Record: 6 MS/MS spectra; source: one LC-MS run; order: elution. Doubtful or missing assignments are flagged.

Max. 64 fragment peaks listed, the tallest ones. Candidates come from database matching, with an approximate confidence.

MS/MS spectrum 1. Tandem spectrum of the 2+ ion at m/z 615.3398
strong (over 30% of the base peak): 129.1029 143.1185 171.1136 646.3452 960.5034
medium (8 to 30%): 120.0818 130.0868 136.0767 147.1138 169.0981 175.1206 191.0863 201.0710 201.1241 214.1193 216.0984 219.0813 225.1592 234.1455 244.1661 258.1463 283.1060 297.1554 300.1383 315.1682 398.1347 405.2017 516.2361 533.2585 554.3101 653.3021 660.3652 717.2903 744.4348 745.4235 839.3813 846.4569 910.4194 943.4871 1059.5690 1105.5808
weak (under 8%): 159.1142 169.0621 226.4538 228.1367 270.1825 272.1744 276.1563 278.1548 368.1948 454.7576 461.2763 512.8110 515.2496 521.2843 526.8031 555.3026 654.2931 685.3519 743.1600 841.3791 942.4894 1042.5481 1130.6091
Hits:
#1 VAVNTVIQEEK, probability 99%
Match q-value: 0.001
Explained peaks:
m/z 129.1029: y1-18
m/z 130.0868: y1-17
m/z 143.1185: a2
m/z 147.1138: y1
m/z 171.1136: b2
m/z 201.1241: int TV
m/z 214.1193: int VN
m/z 216.0984: int NT
m/z 258.1463: y2-18
m/z 270.1825: b3
m/z 276.1563: y2
m/z 297.1554: int VNT-18
m/z 315.1682: int VNT
m/z 405.2017: y3
m/z 515.2496: y4-18
m/z 516.2361: y4-17
m/z 521.2843: y9-18^2
m/z 533.2585: y4
m/z 646.3452: y5
m/z 846.4569: y7
m/z 942.4894: y8-18
m/z 943.4871: y8-17
m/z 960.5034: y8
m/z 1042.5481: y9-17
m/z 1059.5690: y9
m/z 1130.6091: y10

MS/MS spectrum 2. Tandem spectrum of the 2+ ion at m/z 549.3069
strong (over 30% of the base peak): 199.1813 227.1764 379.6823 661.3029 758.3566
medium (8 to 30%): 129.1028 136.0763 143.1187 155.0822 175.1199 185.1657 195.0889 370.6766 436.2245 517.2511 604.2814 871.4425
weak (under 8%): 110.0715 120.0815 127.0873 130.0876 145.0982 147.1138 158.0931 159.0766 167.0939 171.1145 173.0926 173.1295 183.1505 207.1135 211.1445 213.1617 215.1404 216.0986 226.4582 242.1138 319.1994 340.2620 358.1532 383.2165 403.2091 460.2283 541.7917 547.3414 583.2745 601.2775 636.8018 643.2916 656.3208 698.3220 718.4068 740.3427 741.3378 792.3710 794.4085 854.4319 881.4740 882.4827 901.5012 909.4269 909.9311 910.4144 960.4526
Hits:
#1 LILPGSGGGGGGR, probability 99%
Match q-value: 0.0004
Explained peaks:
m/z 127.0873: int PG-28
m/z 155.0822: int PG
m/z 158.0931: y1-17
m/z 175.1199: y1
m/z 183.1505: int LP-28
m/z 199.1813: a2
m/z 211.1445: int LP
m/z 227.1764: b2
m/z 242.1138: int PGS
m/z 340.2620: b3
m/z 370.6766: y10-18^2
m/z 379.6823: y10^2
m/z 403.2091: y5
m/z 436.2245: y11^2
m/z 460.2283: y6
m/z 517.2511: y7
m/z 604.2814: y8
m/z 643.2916: y9-18
m/z 661.3029: y9
m/z 740.3427: y10-18
m/z 741.3378: y10-17
m/z 758.3566: y10
m/z 871.4425: y11

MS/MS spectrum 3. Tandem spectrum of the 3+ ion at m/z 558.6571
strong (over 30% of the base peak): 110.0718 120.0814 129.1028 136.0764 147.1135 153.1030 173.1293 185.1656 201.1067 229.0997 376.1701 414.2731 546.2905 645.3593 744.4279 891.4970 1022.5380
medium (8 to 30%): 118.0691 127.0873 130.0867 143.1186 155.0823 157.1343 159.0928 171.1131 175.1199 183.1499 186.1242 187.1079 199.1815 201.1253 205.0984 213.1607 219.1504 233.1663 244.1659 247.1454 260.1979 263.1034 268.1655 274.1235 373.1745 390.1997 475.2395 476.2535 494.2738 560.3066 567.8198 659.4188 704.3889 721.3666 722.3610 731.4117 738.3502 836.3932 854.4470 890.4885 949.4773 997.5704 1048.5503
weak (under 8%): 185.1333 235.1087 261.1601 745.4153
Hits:
#1 IVDVLHEQNIVPGIK, probability 99%
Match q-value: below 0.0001
Explained peaks:
m/z 110.0718: imm H
m/z 129.1028: y1-18
m/z 130.0867: y1-17
m/z 147.1135: y1
m/z 185.1656: a2
m/z 213.1607: b2
m/z 260.1979: y2
m/z 268.1655: int PGI
m/z 414.2731: y4
m/z 567.8198: y10^2
m/z 731.4117: y13^2
m/z 997.5704: y9
m/z 1048.5503: b9

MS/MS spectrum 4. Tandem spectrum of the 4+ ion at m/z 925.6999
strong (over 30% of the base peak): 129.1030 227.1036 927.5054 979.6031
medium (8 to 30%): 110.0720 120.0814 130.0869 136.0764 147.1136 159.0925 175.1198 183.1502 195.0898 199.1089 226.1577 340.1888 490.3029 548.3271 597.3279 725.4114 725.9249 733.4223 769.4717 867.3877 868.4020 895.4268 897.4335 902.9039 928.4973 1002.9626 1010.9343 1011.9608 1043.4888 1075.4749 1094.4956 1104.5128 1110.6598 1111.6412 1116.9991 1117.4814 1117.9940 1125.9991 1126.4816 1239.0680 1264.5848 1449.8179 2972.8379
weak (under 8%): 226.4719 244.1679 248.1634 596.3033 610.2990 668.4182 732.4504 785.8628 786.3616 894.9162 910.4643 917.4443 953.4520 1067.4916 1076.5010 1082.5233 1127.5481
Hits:
#1 KPEEIGAGDQGHM[Oxidation]FGYATDETPELMPLTHVLATK, probability 90%
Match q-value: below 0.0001
Explained peaks:
m/z 110.0720: imm H
m/z 120.0814: imm F
m/z 129.1030: y1-18
m/z 130.0869: y1-17
m/z 136.0764: imm Y
m/z 147.1136: y1
m/z 195.0898: int GH
m/z 199.1089: int TP
m/z 226.1577: b2
m/z 227.1036: int PE
m/z 248.1634: y2
m/z 340.1888: int PEL
m/z 490.3029: y9^2
m/z 548.3271: int PLTHV
m/z 597.3279: b5
m/z 610.2990: b12^2
m/z 668.4182: y6
m/z 725.4114: y13^2
m/z 769.4717: y7
m/z 785.8628: b15^2
m/z 786.3616: b15^2+i
m/z 867.3877: b16^2
m/z 897.4335: b9
m/z 902.9039: b17^2
m/z 953.4520: b18^2
m/z 979.6031: y9
m/z 1010.9343: b19^2
m/z 1075.4749: b20^2
m/z 1082.5233: b11
m/z 1110.6598: y10
m/z 1116.9991: b21-18^2
m/z 1117.4814: b21-17^2
m/z 1125.9991: b21^2
m/z 1239.0680: b23^2
m/z 1449.8179: y13

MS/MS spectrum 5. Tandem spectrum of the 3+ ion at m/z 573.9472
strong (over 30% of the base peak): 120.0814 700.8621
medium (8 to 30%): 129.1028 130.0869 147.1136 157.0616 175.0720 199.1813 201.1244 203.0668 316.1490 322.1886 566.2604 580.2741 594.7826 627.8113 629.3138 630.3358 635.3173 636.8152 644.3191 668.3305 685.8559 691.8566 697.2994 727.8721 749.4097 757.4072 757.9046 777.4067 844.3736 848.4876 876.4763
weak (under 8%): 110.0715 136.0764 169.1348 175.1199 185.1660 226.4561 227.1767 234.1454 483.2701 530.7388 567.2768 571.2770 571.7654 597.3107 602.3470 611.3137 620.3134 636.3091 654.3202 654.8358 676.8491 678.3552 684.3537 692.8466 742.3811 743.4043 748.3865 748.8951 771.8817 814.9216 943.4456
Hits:
#1 RPASAFFVFMEDFR, probability 99%
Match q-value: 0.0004
Explained peaks:
m/z 120.0814: imm F
m/z 175.1199: y1
m/z 322.1886: y2
m/z 483.2701: b5
m/z 566.2604: y4
m/z 602.3470: a6
m/z 630.3358: b6
m/z 697.2994: y5
m/z 749.4097: a7
m/z 777.4067: b7
m/z 844.3736: y6
m/z 848.4876: a8
m/z 876.4763: b8
m/z 943.4456: y7

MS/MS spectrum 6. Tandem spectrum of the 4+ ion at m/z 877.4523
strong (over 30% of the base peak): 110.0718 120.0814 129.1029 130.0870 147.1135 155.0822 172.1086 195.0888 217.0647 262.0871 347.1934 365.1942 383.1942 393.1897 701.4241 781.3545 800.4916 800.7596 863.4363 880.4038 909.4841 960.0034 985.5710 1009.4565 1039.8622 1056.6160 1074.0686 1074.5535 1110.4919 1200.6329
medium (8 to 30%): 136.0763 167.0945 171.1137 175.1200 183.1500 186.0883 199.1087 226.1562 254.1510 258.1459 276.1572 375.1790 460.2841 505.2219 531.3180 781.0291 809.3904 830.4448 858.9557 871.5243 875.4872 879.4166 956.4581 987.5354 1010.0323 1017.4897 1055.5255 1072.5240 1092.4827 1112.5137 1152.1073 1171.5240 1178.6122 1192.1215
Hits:
#1 M[Oxidation]NPLVSVLHLYDVVNAPGVTADISHMDTGAVVR, probability 60%
Explained peaks:
m/z 110.0718: imm H
m/z 136.0763: imm Y
m/z 175.1200: y1
m/z 262.0871: b2
m/z 863.4363: y17^2
m/z 960.0034: b18-17^2
m/z 1056.6160: b10-64
m/z 1072.5240: y10

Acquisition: Digestion protease: trypsin. The data were collected using HCD fragmentation.